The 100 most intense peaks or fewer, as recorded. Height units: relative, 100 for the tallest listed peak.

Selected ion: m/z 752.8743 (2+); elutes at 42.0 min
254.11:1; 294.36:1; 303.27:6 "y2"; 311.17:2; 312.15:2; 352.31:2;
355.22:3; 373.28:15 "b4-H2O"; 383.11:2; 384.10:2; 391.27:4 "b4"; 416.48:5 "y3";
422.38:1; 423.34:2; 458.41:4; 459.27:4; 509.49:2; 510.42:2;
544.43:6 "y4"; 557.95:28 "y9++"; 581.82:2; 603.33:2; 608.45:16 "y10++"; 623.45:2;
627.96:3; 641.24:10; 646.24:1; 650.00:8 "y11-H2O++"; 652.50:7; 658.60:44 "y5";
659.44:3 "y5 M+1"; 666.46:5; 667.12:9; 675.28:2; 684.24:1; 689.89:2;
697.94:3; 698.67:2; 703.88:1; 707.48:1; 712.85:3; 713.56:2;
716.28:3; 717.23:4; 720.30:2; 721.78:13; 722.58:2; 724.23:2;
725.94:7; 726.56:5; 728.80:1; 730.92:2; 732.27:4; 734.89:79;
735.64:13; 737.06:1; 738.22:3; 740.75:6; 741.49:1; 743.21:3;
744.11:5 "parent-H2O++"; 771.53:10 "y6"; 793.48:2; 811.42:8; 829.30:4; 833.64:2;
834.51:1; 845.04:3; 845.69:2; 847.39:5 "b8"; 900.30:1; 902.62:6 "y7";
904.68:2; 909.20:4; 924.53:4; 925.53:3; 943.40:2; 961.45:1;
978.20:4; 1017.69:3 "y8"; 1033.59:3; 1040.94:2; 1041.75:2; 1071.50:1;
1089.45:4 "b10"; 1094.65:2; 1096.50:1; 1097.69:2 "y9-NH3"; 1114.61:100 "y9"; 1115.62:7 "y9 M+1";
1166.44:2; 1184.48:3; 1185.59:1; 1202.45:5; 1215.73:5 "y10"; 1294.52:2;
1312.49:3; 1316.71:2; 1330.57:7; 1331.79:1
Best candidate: STTTPDMINQIQR
Reliability: 0.99
Modifications: none | Molecular formula: C61H105N19O23S | Monoisotopic mass: 1503.7351 Da | Error: -0.7 ppm | Matched intensity: 47% | Bonds covered: 9 of 12 | Protein match: Carbohydrate kinase domain-containing protein (CGI_10016816, K1RM86) | Protein positions: 72-84 | Precursor neutral mass: 1503.734 Da | Order taken from the database: S1-T3, Q12-R13

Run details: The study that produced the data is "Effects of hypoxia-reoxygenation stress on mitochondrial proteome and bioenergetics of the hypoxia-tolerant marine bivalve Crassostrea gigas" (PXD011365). Sample from Magallana gigas. Conditions of this sample: material: gill mitochondria. Digestion: trypsin. Fragmentation mode: CID. Fragment tolerance: 0.5 m/z.